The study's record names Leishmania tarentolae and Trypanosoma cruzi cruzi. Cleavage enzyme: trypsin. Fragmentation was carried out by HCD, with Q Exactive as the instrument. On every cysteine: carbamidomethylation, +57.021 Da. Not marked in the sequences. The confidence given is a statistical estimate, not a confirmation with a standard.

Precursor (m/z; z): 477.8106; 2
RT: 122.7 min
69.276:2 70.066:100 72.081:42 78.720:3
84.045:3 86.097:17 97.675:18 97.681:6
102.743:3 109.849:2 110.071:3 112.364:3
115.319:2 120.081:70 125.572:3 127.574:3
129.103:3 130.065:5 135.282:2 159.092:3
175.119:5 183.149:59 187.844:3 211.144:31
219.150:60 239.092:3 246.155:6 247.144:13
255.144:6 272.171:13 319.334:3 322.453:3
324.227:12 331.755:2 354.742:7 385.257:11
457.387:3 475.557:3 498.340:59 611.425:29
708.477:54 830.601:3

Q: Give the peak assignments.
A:
imm(P): 70.066
imm(V): 72.081
imm(L/I): 86.097
imm(F): 120.081
y(1): 175.119
int(PL-CO): 183.149
int(PL): 211.144
a(2): 219.150
b(2): 247.144
y(2)-NH3: 255.144
y(2): 272.171
int(PLL): 324.227
y(6)++: 354.742
y(3): 385.257
y(4): 498.340
y(5): 611.425
y(6): 708.477

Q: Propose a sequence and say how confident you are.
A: VFPLLIPR
Confidence: 99%

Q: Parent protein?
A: Uncharacterized protein (LtaPh_2102900, A0A640KF83, Leishmania tarentolae), residues 4 to 11.

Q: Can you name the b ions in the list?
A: b2.

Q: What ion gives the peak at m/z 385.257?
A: The signal at m/z 385.257 is annotated y(3): the last 3 residues (IPR), charge 1+.